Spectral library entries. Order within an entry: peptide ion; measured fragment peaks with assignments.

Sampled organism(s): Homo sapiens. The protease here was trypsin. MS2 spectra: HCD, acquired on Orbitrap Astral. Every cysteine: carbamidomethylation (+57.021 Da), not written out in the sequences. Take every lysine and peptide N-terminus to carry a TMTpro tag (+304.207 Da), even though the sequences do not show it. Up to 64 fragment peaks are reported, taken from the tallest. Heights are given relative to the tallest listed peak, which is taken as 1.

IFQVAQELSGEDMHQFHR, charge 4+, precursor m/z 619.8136
```
110.071(0.146) immonium H
120.081(0.575) immonium F
175.119(0.293) y1+
183.076(0.070)
183.113(0.072) LS-H2O internal
200.103(0.201) AQ internal
201.123(0.048) LS internal
213.086(0.060)
215.139(0.107)
230.114(0.061) QE-CO internal
240.098(0.071) QE-H2O internal
244.091(0.045)
258.107(0.113) QE internal
276.133(0.098) FQ internal
283.187(0.076)
291.699(0.054)
305.215(0.116) cleaved tag
312.177(0.185) y2+
329.144(0.098) AQE internal
347.217(0.180)
362.685(0.083) y5++
381.230(0.056)
389.132(0.047) SGED internal
390.303(0.111) a1+
396.748(0.076)
417.271(0.080)
418.299(0.748) b1+
451.319(0.114)
459.246(0.209) y3+
485.719(0.062) y7++
517.365(0.097)
532.569(0.049)
550.390(0.056)
565.366(0.524) b2+
578.749(0.111) y9++
582.395(0.163)
587.304(0.241) y4+
598.389(0.048)
613.263(0.053) y10-H2O++
622.264(0.201) y10++
631.409(0.095)
632.415(0.135)
633.365(0.107)
665.430(0.091) a3+
678.808(0.112) y11++
693.426(1.000) b3+
695.441(0.088)
724.362(0.204) y5+
734.325(0.060) y12-H2O++
743.330(0.082) y12++
760.448(0.049)
761.453(0.169)
792.491(0.195) b4+
798.350(0.056) y13-H2O++
798.842(0.124) y13-NH3++
807.358(0.045) y13++
855.403(0.120) y6+
863.532(0.118) b5+
944.562(0.053)
970.429(0.145) y7+
1099.477(0.052) y8+
1156.494(0.158) y9+
1243.531(0.181) y10+
1356.607(0.092) y11+
```
Chance of being right: 99%

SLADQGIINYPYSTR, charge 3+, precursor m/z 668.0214
```
136.075(0.228) immonium Y
175.118(0.275) y1+
187.071(0.194) AD internal
203.121(0.083)
228.133(0.184) IN internal
233.127(0.130)
244.091(0.135) DQ internal
305.215(0.092) cleaved tag
312.166(0.420)
329.192(0.447)
330.147(0.100) PYS-H2O internal
346.199(0.214)
348.158(0.087) PYS internal
354.714(0.132)
363.197(0.088) y3+
392.247(0.358) b1+
396.711(0.088)
400.231(0.218)
434.231(0.205)
438.742(0.177)
487.323(0.099) b2-H2O+
489.743(0.082)
495.280(0.123)
498.751(0.153)
505.329(0.387) b2+
507.756(0.099)
526.261(0.123) y4+
555.311(0.303)
570.336(0.253)
573.275(0.159)
576.368(0.348) b3+
606.285(0.106) y5-NH3+
623.314(0.817) y5+
627.356(1.000)
638.798(0.094)
654.385(0.340)
663.158(0.167)
688.327(0.132)
691.395(0.488) b4+
708.426(0.086)
714.379(0.078)
726.426(0.500)
741.406(0.197)
745.378(0.129)
786.375(0.375) y6+
819.454(0.145) b5+
828.440(0.087)
848.485(0.102) a6+
857.466(0.191)
875.488(0.079)
876.474(0.706) b6+
879.205(0.312)
879.460(0.381)
883.389(0.208) y7-NH3+
885.465(0.135)
900.419(0.624) y7+
989.558(0.120) b7+
996.476(0.164) y8-NH3+
1013.028(0.093)
1013.504(0.552) y8+
1014.504(0.714)
1145.544(0.101)
1276.584(0.083)
1486.271(0.092)
```
Chance of being right: 99%

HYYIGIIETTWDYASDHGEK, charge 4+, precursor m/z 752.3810
```
110.071(0.045) immonium H
136.075(1.000) immonium Y
143.117(0.042) IG-CO internal
159.091(0.118) immonium W
171.112(0.042) IG internal
185.092(0.044)
221.640(0.140) b1++
243.134(0.101) IE internal
249.159(0.044)
260.138(0.054) TW-CO internal
284.197(0.071) IGI internal
288.135(0.041) TW internal
289.176(0.066)
296.124(0.043)
299.139(0.051)
302.113(0.074) WD internal
302.669(0.060)
303.171(0.537) b2++
305.215(0.050) cleaved tag
314.136(0.053)
370.705(0.445)
384.201(0.047)
384.703(0.639) b3++
387.723(0.136) y4++
403.160(0.073) TWD internal
414.278(0.074) a1+
427.247(0.125)
441.245(0.191) b4++
442.274(0.785) b1+
451.320(0.190) y1+
469.255(0.041)
469.755(0.953) b5++
488.754(0.080) y6++
512.300(0.075)
512.802(0.090)
524.272(0.100) y7++
526.295(0.069) b6++
577.344(0.071) a2+
580.364(0.078) y2+
604.337(0.041)
605.336(0.513) b2+
605.804(0.100) y8++
637.385(0.360) y3+
663.315(0.071) y9++
740.404(0.064) a3+
741.392(0.048)
756.354(0.076) y10++
768.400(0.324) b3+
774.440(0.248) y4+
785.431(0.041)
807.380(0.045)
857.400(0.058) y12++
857.904(0.089) y12++ isotope
881.487(0.072) b4+
889.467(0.099) y5+
912.920(0.049) y13-H2O++
921.926(0.095) y13++
938.505(0.175) b5+
976.505(0.147) y6+
978.471(0.046) y14++
1047.538(0.092) y7+
1051.592(0.109) b6+
1210.600(0.088) y8+
1325.628(0.044) y9+
```
Chance of being right: 99%

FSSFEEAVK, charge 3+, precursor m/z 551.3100
```
120.081(0.550) immonium F
136.076(0.024)
143.118(0.043)
157.134(0.061)
185.128(0.043)
201.086(0.036) EA internal
207.112(0.021)
230.170(0.077)
231.098(0.025) EE-CO internal
233.181(0.049)
241.082(0.096) EE-H2O internal
249.123(0.030) FE-CO internal
259.092(0.112) EE internal
275.697(0.034) y2++
277.118(0.099) FE internal
289.167(0.021)
294.160(0.022)
303.165(0.058)
304.672(0.027)
305.213(0.087) cleaved tag
338.682(0.162)
355.205(0.027)
378.206(0.031)
387.210(0.021)
388.288(0.047)
395.223(0.048)
420.244(0.037)
424.289(0.023) a1+
450.318(0.046)
451.321(1.000) y1+
451.730(0.065)
452.283(0.150) b1+
494.291(0.037)
521.305(0.046) b2-H2O+
539.315(0.111) b2+
565.345(0.033)
566.347(0.372)
577.326(0.021)
598.351(0.054) a3+
605.321(0.253)
607.334(0.021)
608.336(0.277) b3-H2O+
621.425(0.136) y3+
625.349(0.029)
626.347(0.463) b3+
648.361(0.033)
675.356(0.042)
676.359(0.579)
679.431(0.151)
732.457(0.023) y4-H2O+
745.423(0.124) a4+
750.467(0.161) y4+
755.405(0.090) b4-H2O+
761.451(0.027)
773.415(0.347) b4+
788.438(0.021)
789.443(0.322)
863.560(0.024)
874.466(0.044) a5+
901.454(0.024)
902.459(0.367) b5+
973.565(0.029)
1031.500(0.110) b6+
1102.535(0.048) b7+
```
Chance of being right: 99%